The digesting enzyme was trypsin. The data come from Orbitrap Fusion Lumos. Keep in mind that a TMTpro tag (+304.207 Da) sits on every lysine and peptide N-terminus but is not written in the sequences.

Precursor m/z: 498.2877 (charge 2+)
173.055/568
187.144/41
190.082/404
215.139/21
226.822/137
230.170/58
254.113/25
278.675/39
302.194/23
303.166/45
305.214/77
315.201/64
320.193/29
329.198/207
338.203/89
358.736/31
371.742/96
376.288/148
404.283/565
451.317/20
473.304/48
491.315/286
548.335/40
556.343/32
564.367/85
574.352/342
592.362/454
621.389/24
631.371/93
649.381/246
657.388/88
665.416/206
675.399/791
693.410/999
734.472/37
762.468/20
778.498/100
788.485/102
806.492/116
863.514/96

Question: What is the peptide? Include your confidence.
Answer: VSTTLGN - 0.99

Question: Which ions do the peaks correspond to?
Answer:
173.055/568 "y2-NH3"
187.144/41 "internal TL-CO"
190.082/404 "y2"
215.139/21 "internal TL"
226.822/137 "?"
230.170/58 "?"
254.113/25 "?"
278.675/39 "?"
302.194/23 "?"
303.166/45 "y3"
305.214/77 "tag ion"
315.201/64 "?"
320.193/29 "?"
329.198/207 "?"
338.203/89 "?"
358.736/31 "?"
371.742/96 "?"
376.288/148 "a1"
404.283/565 "b1"
451.317/20 "?"
473.304/48 "b2-H2O"
491.315/286 "b2"
548.335/40 "?"
556.343/32 "?"
564.367/85 "a3"
574.352/342 "b3-H2O"
592.362/454 "b3"
621.389/24 "?"
631.371/93 "?"
649.381/246 "?"
657.388/88 "?"
665.416/206 "a4"
675.399/791 "b4-H2O"
693.410/999 "b4"
734.472/37 "?"
762.468/20 "?"
778.498/100 "a5"
788.485/102 "b5-H2O"
806.492/116 "b5"
863.514/96 "b6"